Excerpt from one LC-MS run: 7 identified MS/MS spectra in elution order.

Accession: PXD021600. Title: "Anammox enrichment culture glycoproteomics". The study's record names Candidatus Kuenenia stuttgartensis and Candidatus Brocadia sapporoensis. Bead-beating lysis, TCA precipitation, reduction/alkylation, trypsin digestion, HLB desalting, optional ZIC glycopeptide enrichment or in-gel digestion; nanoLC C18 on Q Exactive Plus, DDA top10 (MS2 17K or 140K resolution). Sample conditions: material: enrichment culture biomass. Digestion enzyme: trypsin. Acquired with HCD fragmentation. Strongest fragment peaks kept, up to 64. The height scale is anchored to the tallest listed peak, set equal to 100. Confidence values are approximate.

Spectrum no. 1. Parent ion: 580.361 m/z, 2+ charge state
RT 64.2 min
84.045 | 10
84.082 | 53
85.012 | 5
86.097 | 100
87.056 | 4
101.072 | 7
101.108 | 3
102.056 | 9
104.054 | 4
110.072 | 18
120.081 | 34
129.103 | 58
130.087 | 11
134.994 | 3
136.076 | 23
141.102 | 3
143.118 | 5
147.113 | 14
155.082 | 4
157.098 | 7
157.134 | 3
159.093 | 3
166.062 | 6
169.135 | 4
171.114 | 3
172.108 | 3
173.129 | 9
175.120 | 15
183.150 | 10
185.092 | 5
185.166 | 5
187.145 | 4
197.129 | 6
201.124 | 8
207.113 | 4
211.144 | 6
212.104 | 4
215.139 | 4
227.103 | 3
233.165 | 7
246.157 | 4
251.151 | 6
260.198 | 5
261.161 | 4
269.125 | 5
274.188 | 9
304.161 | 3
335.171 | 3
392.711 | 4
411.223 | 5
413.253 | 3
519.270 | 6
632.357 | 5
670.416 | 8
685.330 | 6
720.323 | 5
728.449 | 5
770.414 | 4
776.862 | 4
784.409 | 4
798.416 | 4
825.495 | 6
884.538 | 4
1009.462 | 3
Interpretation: KFTLPLAELK
Confidence: 0.90
Other contenders: -
Formula: C56H94N12O14
Monoisotopic mass: 1158.7012 Da
Explained intensity: 52%
Labelled peaks:
84.045 | 10 E-H2O immonium
84.082 | 53 K-NH3 immonium
85.012 | 5 n/a
86.097 | 100 L/I immonium
87.056 | 4 n/a
101.072 | 7 n/a
101.108 | 3 a1+
102.056 | 9 E immonium
104.054 | 4 n/a
110.072 | 18 n/a
120.081 | 34 F immonium
129.103 | 58 y1-H2O+
130.087 | 11 y1-NH3+
134.994 | 3 n/a
136.076 | 23 n/a
141.102 | 3 n/a
143.118 | 5 n/a
147.113 | 14 y1+
155.082 | 4 n/a
157.098 | 7 n/a
157.134 | 3 n/a
159.093 | 3 n/a
166.062 | 6 n/a
169.135 | 4 n/a
171.114 | 3 n/a
172.108 | 3 n/a
173.129 | 9 n/a
175.120 | 15 n/a
183.150 | 10 n/a
185.092 | 5 n/a
185.166 | 5 n/a
187.145 | 4 n/a
197.129 | 6 n/a
201.124 | 8 n/a
207.113 | 4 n/a
211.144 | 6 n/a
212.104 | 4 n/a
215.139 | 4 n/a
227.103 | 3 n/a
233.165 | 7 n/a
246.157 | 4 n/a
251.151 | 6 n/a
260.198 | 5 y2+
261.161 | 4 n/a
269.125 | 5 n/a
274.188 | 9 n/a
304.161 | 3 n/a
335.171 | 3 n/a
392.711 | 4 n/a
411.223 | 5 internal PLAE
413.253 | 3 n/a
519.270 | 6 n/a
632.357 | 5 n/a
670.416 | 8 y6+
685.330 | 6 n/a
720.323 | 5 n/a
728.449 | 5 n/a
770.414 | 4 n/a
776.862 | 4 n/a
784.409 | 4 n/a
798.416 | 4 n/a
825.495 | 6 n/a
884.538 | 4 y8+
1009.462 | 3 n/a

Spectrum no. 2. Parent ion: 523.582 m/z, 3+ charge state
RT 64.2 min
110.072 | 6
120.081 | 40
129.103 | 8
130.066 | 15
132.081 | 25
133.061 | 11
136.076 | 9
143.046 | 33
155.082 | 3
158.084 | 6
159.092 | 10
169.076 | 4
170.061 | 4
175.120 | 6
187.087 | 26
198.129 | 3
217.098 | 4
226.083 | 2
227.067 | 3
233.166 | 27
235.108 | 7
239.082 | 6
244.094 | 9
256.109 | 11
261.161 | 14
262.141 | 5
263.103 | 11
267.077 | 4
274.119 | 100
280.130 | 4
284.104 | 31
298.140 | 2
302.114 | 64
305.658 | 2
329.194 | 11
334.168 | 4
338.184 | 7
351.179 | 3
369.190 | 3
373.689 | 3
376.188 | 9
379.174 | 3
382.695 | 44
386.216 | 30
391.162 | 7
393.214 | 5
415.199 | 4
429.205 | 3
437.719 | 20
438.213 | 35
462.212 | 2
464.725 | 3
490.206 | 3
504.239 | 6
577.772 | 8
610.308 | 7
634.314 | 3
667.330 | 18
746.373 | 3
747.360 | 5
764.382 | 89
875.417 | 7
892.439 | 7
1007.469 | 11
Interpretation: DWLFDQPGSHGPGR
Confidence: 0.99
Other contenders: -
Formula: C70H97N21O21
Monoisotopic mass: 1567.7168 Da
Explained intensity: 77%
Labelled peaks:
110.072 | 6 H immonium
120.081 | 40 F immonium
129.103 | 8 n/a
130.066 | 15 n/a
132.081 | 25 n/a
133.061 | 11 n/a
136.076 | 9 n/a
143.046 | 33 n/a
155.082 | 3 internal PG
158.084 | 6 n/a
159.092 | 10 W immonium
169.076 | 4 n/a
170.061 | 4 n/a
175.120 | 6 y1+
187.087 | 26 n/a
198.129 | 3 n/a
217.098 | 4 n/a
226.083 | 2 n/a
227.067 | 3 n/a
233.166 | 27 internal LF-CO
235.108 | 7 internal FD-CO
239.082 | 6 n/a
244.094 | 9 internal DQ
256.109 | 11 n/a
261.161 | 14 internal LF
262.141 | 5 y5++
263.103 | 11 internal FD
267.077 | 4 n/a
274.119 | 100 a2+
280.130 | 4 n/a
284.104 | 31 b2-H2O+
298.140 | 2 n/a
302.114 | 64 b2+
305.658 | 2 y6++
329.194 | 11 y3+
334.168 | 4 y7++
338.184 | 7 n/a
351.179 | 3 n/a
369.190 | 3 y4-NH3+
373.689 | 3 y8-H2O++
376.188 | 9 internal LFD
379.174 | 3 internal PGSH
382.695 | 44 y8++
386.216 | 30 y4+
391.162 | 7 internal FDQ
393.214 | 5 n/a
415.199 | 4 b3+
429.205 | 3 n/a
437.719 | 20 y9-H2O++
438.213 | 35 y9-NH3++
462.212 | 2 n/a
464.725 | 3 n/a
490.206 | 3 n/a
504.239 | 6 y10++
577.772 | 8 y11++
610.308 | 7 y6+
634.314 | 3 y12++
667.330 | 18 y7+
746.373 | 3 y8-H2O+
747.360 | 5 y8-NH3+
764.382 | 89 y8+
875.417 | 7 y9-NH3+
892.439 | 7 y9+
1007.469 | 11 y10+

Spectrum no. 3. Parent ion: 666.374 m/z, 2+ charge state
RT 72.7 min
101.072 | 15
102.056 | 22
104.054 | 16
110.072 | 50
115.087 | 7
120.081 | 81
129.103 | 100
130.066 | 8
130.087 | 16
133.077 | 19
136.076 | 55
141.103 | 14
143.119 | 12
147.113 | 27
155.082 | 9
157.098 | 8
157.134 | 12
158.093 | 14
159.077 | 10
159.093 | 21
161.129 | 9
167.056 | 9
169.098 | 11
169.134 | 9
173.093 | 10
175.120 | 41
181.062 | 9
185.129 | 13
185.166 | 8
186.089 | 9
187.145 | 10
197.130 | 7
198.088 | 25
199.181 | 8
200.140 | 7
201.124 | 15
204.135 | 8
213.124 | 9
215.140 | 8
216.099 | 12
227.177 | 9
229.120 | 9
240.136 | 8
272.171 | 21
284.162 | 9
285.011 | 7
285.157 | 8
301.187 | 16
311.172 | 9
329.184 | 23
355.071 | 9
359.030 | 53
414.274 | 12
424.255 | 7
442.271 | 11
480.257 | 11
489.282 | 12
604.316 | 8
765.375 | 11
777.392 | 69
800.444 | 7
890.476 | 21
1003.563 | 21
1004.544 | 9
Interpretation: GSAILLPAESFAR
Confidence: 0.99
Other contenders: -
Formula: C60H98N16O18
Monoisotopic mass: 1330.7245 Da
Explained intensity: 35%
Labelled peaks:
101.072 | 15 n/a
102.056 | 22 E immonium
104.054 | 16 n/a
110.072 | 50 n/a
115.087 | 7 n/a
120.081 | 81 F immonium
129.103 | 100 n/a
130.066 | 8 n/a
130.087 | 16 n/a
133.077 | 19 n/a
136.076 | 55 n/a
141.103 | 14 n/a
143.119 | 12 n/a
147.113 | 27 n/a
155.082 | 9 n/a
157.098 | 8 n/a
157.134 | 12 n/a
158.093 | 14 y1-NH3+
159.077 | 10 n/a
159.093 | 21 n/a
161.129 | 9 n/a
167.056 | 9 n/a
169.098 | 11 n/a
169.134 | 9 n/a
173.093 | 10 n/a
175.120 | 41 y1+
181.062 | 9 n/a
185.129 | 13 n/a
185.166 | 8 n/a
186.089 | 9 n/a
187.145 | 10 n/a
197.130 | 7 n/a
198.088 | 25 b3-H2O+
199.181 | 8 n/a
200.140 | 7 n/a
201.124 | 15 n/a
204.135 | 8 n/a
213.124 | 9 n/a
215.140 | 8 n/a
216.099 | 12 b3+
227.177 | 9 n/a
229.120 | 9 n/a
240.136 | 8 n/a
272.171 | 21 n/a
284.162 | 9 n/a
285.011 | 7 n/a
285.157 | 8 n/a
301.187 | 16 a4+
311.172 | 9 b4-H2O+
329.184 | 23 b4+
355.071 | 9 n/a
359.030 | 53 n/a
414.274 | 12 a5+
424.255 | 7 b5-H2O+
442.271 | 11 b5+
480.257 | 11 y4+
489.282 | 12 n/a
604.316 | 8 n/a
765.375 | 11 n/a
777.392 | 69 y7+
800.444 | 7 n/a
890.476 | 21 y8+
1003.563 | 21 y9+
1004.544 | 9 n/a

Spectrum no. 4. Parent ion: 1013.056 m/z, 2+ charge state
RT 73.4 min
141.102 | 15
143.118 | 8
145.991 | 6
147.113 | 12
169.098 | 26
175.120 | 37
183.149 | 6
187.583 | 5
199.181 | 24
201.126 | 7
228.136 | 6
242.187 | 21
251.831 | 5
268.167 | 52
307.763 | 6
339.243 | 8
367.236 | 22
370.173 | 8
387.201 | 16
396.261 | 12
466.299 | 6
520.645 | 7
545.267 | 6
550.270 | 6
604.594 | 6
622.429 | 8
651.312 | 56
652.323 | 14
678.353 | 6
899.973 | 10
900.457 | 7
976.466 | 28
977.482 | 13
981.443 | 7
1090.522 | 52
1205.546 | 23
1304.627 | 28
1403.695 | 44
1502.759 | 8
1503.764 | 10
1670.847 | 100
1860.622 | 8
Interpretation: LLKPAVVVDNPLDTYPDR
Confidence: 0.99
Other contenders: -
Formula: C92H149N23O28
Monoisotopic mass: 2024.0942 Da
Explained intensity: 81%
Labelled peaks:
141.102 | 15 internal PA-CO
143.118 | 8 n/a
145.991 | 6 n/a
147.113 | 12 n/a
169.098 | 26 internal PA
175.120 | 37 y1+
183.149 | 6 n/a
187.583 | 5 n/a
199.181 | 24 a2+
201.126 | 7 n/a
228.136 | 6 n/a
242.187 | 21 internal LK
251.831 | 5 n/a
268.167 | 52 internal PAV
307.763 | 6 n/a
339.243 | 8 internal LKP
367.236 | 22 internal PAVV
370.173 | 8 y3-NH3+
387.201 | 16 y3+
396.261 | 12 internal KPAV
466.299 | 6 n/a
520.645 | 7 n/a
545.267 | 6 n/a
550.270 | 6 y4+
604.594 | 6 n/a
622.429 | 8 b6+
651.312 | 56 y5+
652.323 | 14 n/a
678.353 | 6 n/a
899.973 | 10 y16++
900.457 | 7 n/a
976.466 | 28 y8+
977.482 | 13 n/a
981.443 | 7 n/a
1090.522 | 52 y9+
1205.546 | 23 y10+
1304.627 | 28 y11+
1403.695 | 44 y12+
1502.759 | 8 y13+
1503.764 | 10 y13+ M+1
1670.847 | 100 y15+
1860.622 | 8 n/a

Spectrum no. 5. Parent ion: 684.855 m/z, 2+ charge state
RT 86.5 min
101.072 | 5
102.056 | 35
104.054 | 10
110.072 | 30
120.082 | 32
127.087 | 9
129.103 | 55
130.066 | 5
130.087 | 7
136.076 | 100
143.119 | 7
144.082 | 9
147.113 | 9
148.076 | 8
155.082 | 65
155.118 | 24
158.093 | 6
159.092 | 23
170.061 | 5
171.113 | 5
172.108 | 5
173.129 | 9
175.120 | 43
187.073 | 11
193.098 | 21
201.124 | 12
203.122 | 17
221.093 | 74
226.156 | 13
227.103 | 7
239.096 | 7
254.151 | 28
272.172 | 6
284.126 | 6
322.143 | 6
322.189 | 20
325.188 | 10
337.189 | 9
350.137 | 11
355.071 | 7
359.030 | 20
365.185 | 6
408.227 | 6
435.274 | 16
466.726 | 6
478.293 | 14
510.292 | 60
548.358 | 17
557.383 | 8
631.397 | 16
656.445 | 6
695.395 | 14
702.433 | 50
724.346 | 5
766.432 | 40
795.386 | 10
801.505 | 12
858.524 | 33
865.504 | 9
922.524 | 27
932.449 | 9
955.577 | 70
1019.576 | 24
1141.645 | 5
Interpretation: YGEPGVAM[Oxidation]LLFR
Confidence: 0.99
Other contenders: -
Formula: C63H97N15O17S
Monoisotopic mass: 1367.6908 Da
Explained intensity: 73%
Labelled peaks:
101.072 | 5 n/a
102.056 | 35 E immonium
104.054 | 10 M immonium
110.072 | 30 n/a
120.082 | 32 F immonium
127.087 | 9 internal PG-CO
129.103 | 55 n/a
130.066 | 5 n/a
130.087 | 7 n/a
136.076 | 100 Y immonium
143.119 | 7 internal VA-CO
144.082 | 9 n/a
147.113 | 9 n/a
148.076 | 8 n/a
155.082 | 65 internal PG
155.118 | 24 n/a
158.093 | 6 y1-NH3+
159.092 | 23 n/a
170.061 | 5 n/a
171.113 | 5 internal VA
172.108 | 5 n/a
173.129 | 9 n/a
175.120 | 43 y1+
187.073 | 11 internal GE
193.098 | 21 a2+
201.124 | 12 n/a
203.122 | 17 n/a
221.093 | 74 b2+
226.156 | 13 n/a
227.103 | 7 internal EP
239.096 | 7 n/a
254.151 | 28 internal PGV
272.172 | 6 n/a
284.126 | 6 internal GEP
322.143 | 6 a3+
322.189 | 20 y2+
325.188 | 10 internal PGVA
337.189 | 9 n/a
350.137 | 11 b3+
355.071 | 7 n/a
359.030 | 20 n/a
365.185 | 6 n/a
408.227 | 6 n/a
435.274 | 16 y3+
466.726 | 6 n/a
478.293 | 14 y9-CH4SO++
510.292 | 60 y9++
548.358 | 17 y4+
557.383 | 8 n/a
631.397 | 16 y5-CH4SO+
656.445 | 6 n/a
695.395 | 14 y5+
702.433 | 50 y6-CH4SO+
724.346 | 5 n/a
766.432 | 40 y6+
795.386 | 10 n/a
801.505 | 12 y7-CH4SO+
858.524 | 33 y8-CH4SO+
865.504 | 9 y7+
922.524 | 27 y8+
932.449 | 9 n/a
955.577 | 70 y9-CH4SO+
1019.576 | 24 y9+
1141.645 | 5 y11-CH4SO+

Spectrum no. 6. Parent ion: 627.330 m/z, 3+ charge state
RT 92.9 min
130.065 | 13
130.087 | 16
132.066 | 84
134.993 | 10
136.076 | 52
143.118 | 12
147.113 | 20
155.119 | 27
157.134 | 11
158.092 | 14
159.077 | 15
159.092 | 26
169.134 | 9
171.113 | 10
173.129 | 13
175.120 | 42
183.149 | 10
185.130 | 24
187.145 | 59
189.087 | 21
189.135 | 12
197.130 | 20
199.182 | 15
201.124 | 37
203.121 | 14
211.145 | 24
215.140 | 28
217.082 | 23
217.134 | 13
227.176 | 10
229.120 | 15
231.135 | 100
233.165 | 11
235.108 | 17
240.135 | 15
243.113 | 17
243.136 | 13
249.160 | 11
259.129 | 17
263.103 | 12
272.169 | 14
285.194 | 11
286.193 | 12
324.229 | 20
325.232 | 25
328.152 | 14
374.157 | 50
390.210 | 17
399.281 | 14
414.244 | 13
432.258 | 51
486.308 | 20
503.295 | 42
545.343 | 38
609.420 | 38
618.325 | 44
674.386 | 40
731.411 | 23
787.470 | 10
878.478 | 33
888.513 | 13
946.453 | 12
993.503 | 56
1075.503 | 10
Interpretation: SEEEKFLETLELGTVR
Confidence: 0.90
Other contenders: -
Formula: C82H134N20O30
Monoisotopic mass: 1878.9575 Da
Explained intensity: 18%
Labelled peaks:
130.065 | 13 n/a
130.087 | 16 n/a
132.066 | 84 n/a
134.993 | 10 n/a
136.076 | 52 n/a
143.118 | 12 n/a
147.113 | 20 n/a
155.119 | 27 n/a
157.134 | 11 n/a
158.092 | 14 y1-NH3+
159.077 | 15 n/a
159.092 | 26 n/a
169.134 | 9 n/a
171.113 | 10 n/a
173.129 | 13 n/a
175.120 | 42 y1+
183.149 | 10 n/a
185.130 | 24 n/a
187.145 | 59 n/a
189.087 | 21 a2+
189.135 | 12 n/a
197.130 | 20 n/a
199.182 | 15 n/a
201.124 | 37 n/a
203.121 | 14 n/a
211.145 | 24 n/a
215.140 | 28 n/a
217.082 | 23 b2+
217.134 | 13 n/a
227.176 | 10 n/a
229.120 | 15 n/a
231.135 | 100 n/a
233.165 | 11 n/a
235.108 | 17 n/a
240.135 | 15 n/a
243.113 | 17 n/a
243.136 | 13 n/a
249.160 | 11 n/a
259.129 | 17 n/a
263.103 | 12 n/a
272.169 | 14 n/a
285.194 | 11 n/a
286.193 | 12 n/a
324.229 | 20 n/a
325.232 | 25 n/a
328.152 | 14 n/a
374.157 | 50 n/a
390.210 | 17 n/a
399.281 | 14 n/a
414.244 | 13 y4-H2O+
432.258 | 51 y4+
486.308 | 20 n/a
503.295 | 42 n/a
545.343 | 38 y5+
609.420 | 38 n/a
618.325 | 44 n/a
674.386 | 40 y6+
731.411 | 23 n/a
787.470 | 10 y7+
878.478 | 33 n/a
888.513 | 13 y8+
946.453 | 12 n/a
993.503 | 56 n/a
1075.503 | 10 b9-H2O+

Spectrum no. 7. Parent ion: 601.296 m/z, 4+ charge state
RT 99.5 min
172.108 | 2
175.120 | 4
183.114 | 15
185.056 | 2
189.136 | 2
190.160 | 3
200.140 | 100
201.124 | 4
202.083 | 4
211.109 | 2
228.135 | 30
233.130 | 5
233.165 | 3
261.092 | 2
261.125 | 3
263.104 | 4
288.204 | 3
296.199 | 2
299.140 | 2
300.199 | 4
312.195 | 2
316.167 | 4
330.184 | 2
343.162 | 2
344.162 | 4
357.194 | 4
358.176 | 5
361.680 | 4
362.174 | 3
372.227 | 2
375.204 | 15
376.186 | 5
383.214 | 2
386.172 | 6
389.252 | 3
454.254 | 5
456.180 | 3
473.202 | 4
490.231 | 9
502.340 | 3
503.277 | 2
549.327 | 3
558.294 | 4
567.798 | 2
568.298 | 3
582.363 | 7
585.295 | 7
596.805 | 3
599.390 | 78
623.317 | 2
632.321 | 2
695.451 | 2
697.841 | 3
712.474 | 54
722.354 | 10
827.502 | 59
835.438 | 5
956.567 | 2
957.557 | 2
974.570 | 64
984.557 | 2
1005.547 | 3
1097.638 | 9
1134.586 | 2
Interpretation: SNPYTFQGLMEEGLIHMAHAR
Confidence: 0.90
Other contenders: -
Formula: C105H160N30O31S2
Monoisotopic mass: 2401.1307 Da
Explained intensity: 10%
Labelled peaks:
172.108 | 2 n/a
175.120 | 4 y1+
183.114 | 15 n/a
185.056 | 2 b2-NH3+
189.136 | 2 n/a
190.160 | 3 n/a
200.140 | 100 n/a
201.124 | 4 n/a
202.083 | 4 b2+
211.109 | 2 n/a
228.135 | 30 n/a
233.130 | 5 n/a
233.165 | 3 n/a
261.092 | 2 n/a
261.125 | 3 n/a
263.104 | 4 n/a
288.204 | 3 n/a
296.199 | 2 n/a
299.140 | 2 b3+
300.199 | 4 n/a
312.195 | 2 n/a
316.167 | 4 n/a
330.184 | 2 n/a
343.162 | 2 n/a
344.162 | 4 n/a
357.194 | 4 n/a
358.176 | 5 n/a
361.680 | 4 y6++
362.174 | 3 n/a
372.227 | 2 n/a
375.204 | 15 n/a
376.186 | 5 n/a
383.214 | 2 y3+
386.172 | 6 n/a
389.252 | 3 n/a
454.254 | 5 y4+
456.180 | 3 n/a
473.202 | 4 n/a
490.231 | 9 n/a
502.340 | 3 n/a
503.277 | 2 y9++
549.327 | 3 n/a
558.294 | 4 n/a
567.798 | 2 y10++
568.298 | 3 y10++ M+1
582.363 | 7 n/a
585.295 | 7 y5+
596.805 | 3 n/a
599.390 | 78 n/a
623.317 | 2 y11-H2O++
632.321 | 2 y11++
695.451 | 2 n/a
697.841 | 3 y12++
712.474 | 54 n/a
722.354 | 10 y6+
827.502 | 59 n/a
835.438 | 5 y7+
956.567 | 2 n/a
957.557 | 2 n/a
974.570 | 64 n/a
984.557 | 2 n/a
1005.547 | 3 y9+
1097.638 | 9 n/a
1134.586 | 2 y10+